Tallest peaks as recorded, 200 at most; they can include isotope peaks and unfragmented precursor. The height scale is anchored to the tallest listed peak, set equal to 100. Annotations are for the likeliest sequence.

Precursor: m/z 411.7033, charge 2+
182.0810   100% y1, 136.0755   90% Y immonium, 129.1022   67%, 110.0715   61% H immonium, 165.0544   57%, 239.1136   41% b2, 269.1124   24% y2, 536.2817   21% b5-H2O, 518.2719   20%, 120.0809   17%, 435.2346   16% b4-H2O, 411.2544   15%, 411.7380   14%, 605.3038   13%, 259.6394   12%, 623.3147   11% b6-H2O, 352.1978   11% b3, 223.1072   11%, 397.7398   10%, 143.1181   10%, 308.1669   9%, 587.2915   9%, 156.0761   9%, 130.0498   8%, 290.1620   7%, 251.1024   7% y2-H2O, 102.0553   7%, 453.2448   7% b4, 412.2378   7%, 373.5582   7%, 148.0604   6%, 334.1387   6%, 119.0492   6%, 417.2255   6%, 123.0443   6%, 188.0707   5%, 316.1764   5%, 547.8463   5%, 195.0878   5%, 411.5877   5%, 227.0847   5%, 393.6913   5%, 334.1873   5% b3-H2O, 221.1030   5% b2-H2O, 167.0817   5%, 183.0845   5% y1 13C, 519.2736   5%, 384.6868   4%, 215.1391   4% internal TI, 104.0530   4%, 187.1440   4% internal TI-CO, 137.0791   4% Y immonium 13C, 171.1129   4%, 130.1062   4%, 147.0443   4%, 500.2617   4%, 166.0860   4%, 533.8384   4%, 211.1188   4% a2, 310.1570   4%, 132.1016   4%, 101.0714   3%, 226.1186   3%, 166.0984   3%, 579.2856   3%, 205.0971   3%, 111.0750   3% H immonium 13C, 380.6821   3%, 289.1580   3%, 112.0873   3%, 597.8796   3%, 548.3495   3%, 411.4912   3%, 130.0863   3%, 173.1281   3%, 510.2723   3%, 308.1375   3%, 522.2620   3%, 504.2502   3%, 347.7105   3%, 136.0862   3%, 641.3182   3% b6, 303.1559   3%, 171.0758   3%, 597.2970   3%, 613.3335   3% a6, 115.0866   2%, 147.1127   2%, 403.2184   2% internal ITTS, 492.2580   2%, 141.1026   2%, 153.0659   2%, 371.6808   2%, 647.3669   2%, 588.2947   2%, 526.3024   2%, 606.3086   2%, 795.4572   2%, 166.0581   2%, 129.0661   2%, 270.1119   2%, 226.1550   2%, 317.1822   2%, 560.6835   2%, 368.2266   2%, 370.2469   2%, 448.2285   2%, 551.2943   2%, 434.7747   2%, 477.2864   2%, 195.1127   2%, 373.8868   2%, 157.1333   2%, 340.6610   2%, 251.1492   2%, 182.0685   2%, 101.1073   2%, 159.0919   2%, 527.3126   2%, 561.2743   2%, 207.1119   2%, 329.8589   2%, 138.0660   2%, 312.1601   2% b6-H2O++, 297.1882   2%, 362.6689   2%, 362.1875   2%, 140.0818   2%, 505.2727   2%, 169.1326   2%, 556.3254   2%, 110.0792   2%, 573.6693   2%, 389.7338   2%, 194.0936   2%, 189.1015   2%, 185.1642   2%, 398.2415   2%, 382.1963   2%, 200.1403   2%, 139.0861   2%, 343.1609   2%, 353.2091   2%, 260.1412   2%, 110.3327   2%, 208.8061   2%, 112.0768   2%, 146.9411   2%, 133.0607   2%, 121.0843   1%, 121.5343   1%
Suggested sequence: HTITTSY
Posterior probability: 0.98
Competing matches: -
Mods: none
Chemical formula: C36H55N9O13
Calculated monoisotopic mass: 821.3919 Da
Matched intensity: 42%
Backbone bonds with an ion: 5 of 6
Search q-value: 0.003
Species: Homo sapiens
Measured neutral mass: 821.392 Da

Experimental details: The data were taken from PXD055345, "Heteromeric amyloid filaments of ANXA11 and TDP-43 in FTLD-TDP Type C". Organism of origin: Homo sapiens. Conditions of this sample: material: prefrontal cortex, sarkosyl-insoluble filament extract; clinical group: FTLD-TDP type C; extract: sarkosyl-insoluble, chymotrypsin digest; fraction: 4. Protease: chymotrypsin. MS/MS on Q Exactive Plus, fragmentation by HCD.